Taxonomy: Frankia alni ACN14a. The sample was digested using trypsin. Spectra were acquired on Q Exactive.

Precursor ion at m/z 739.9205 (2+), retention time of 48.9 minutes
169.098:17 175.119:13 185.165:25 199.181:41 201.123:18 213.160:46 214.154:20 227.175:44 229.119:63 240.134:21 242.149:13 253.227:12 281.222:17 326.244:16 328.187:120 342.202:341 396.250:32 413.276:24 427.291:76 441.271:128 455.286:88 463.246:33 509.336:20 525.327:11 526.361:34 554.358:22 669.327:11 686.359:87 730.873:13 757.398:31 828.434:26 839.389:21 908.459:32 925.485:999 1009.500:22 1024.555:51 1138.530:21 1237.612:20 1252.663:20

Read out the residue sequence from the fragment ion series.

The neutral mass of the precursor (m/z 739.9205, 2+) is 1477.826 Da.

The y ladder begins at 19.018 (water plus a proton) and is read from the C-terminus:
y1 175.119: +156.101 = R
y? 686.359: +511.240 = residues left unassigned
y? 757.398: +71.039 = A
y? 828.434: +71.036 = A
y? 925.485: +97.051 = P
y? 1024.555: +99.070 = V
y? 1252.663: +228.108 = a gap that may be D + L/I, or E + V, or M + P (this step gives no order)
Gap from the last y ion to MH+: 226.17 = a mass that would fit L/I + L/I

b ions, from the N-terminus, starting at a proton (1.007):
b2 227.175: +226.168 = a mass that would fit L/I + L/I
b3 342.202: +115.027 = D
b4 455.286: +113.084 = L/I
b5 554.358: +99.072 = V

Reading, N- to C-terminus: [226.168]DLVPAA[511.240]R (unresolved stretches are given as masses). L stands for leucine or isoleucine, which have the same mass.

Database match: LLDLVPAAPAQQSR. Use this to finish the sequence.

226.168 Da is LL, whose residues add up to 226.168.
511.240 Da is PAQQS, whose residues add up to 511.239.
Total: 1477.825 Da calculated, 1477.826 Da from the precursor.

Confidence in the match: 99%
Annotated peaks: 169.098 is int. PA | 175.119 is y1 | 185.165 is int. LV-CO | 199.181 is a2 | 201.123 is int. LD-CO | 213.160 is int. LV | 227.175 is b2 | 229.119 is int. LD | 240.134 is int. PAA | 328.187 is int. DLV | 342.202 is b3 | 427.291 is a4 | 441.271 is int. LDLV | 455.286 is b4 | 463.246 is y9 2+ | 526.361 is a5 | 554.358 is b5 | 669.327 is y6-NH3 | 686.359 is y6 | 757.398 is y7 | 828.434 is y8 | 908.459 is y9-NH3 | 925.485 is y9 | 1024.555 is y10 | 1252.663 is y12